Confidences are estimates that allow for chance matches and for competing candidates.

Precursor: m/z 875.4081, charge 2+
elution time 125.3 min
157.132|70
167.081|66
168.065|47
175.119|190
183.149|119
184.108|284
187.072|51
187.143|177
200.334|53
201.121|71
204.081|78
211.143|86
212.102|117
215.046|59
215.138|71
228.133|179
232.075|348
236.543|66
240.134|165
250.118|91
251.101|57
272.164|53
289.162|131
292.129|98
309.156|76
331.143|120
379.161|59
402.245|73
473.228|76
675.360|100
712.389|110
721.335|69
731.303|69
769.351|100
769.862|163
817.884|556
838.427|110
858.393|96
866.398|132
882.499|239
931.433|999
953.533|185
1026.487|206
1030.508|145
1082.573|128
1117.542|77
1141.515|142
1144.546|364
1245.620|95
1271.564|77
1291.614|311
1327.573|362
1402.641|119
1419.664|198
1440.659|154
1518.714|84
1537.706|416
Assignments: 175.119 [y1], 931.433 [y7], 1030.508 [y8], 1144.546 [y9], 1291.614 [y10], 1419.664 [y11], 232.075 [b2], 331.143 [b3], 1402.641 [y11-NH3], 204.081 [a2], 866.398 [precursor-H2O^2]
Leading candidate: AC(cam)VQFNVPYYTTMR
Estimated probability: 0.99
Mods: carbamidomethylation on C2; Formula: C78H116N20O22S2; Calculated mass: 1748.8014 Da; Precursor error: +0.1 ppm; Bonds covered: 7 of 13; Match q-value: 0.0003; Order not shown by the fragments: A1-C2, P8-M13

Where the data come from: Sample source (organism): Aquifex aeolicus. Sample conditions: strain: VF5; material: cells; medium: SME mineral medium with thiosulfate under H2/CO2; time: late exponential phase; extract: total protein extract (5% SDS), S-Trap digestion. The protease here was trypsin. The mass spectrometer used was Q Exactive, with HCD as the fragmentation method.